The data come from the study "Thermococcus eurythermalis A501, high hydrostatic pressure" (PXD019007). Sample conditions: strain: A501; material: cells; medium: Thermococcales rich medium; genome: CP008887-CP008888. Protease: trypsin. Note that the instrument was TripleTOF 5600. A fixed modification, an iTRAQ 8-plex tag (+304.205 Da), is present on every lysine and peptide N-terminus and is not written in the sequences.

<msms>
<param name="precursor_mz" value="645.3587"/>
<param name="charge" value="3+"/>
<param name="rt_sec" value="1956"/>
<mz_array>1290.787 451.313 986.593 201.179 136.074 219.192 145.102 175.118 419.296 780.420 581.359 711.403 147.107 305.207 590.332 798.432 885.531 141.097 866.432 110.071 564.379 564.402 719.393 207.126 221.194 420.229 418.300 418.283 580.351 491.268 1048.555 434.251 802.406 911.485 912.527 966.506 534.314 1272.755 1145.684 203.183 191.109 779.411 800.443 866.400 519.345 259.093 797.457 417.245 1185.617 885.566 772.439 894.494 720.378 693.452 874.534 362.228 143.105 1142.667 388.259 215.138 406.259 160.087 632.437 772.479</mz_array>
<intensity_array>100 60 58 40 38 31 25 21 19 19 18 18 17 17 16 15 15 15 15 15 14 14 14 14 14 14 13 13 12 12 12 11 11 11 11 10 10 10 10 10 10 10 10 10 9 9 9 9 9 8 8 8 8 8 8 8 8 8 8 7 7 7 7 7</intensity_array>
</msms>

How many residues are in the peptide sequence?
The peptide has 11 residues.

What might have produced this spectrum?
{"EGVEM[+15.9949]VYLELK": 0.99}

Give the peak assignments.
136.07 Y immonium; 406.26 a1; 434.25 b1; 451.31 y1; 491.27 b2; 564.40 y2; 693.45 y3; 719.39 b4; 866.43 b5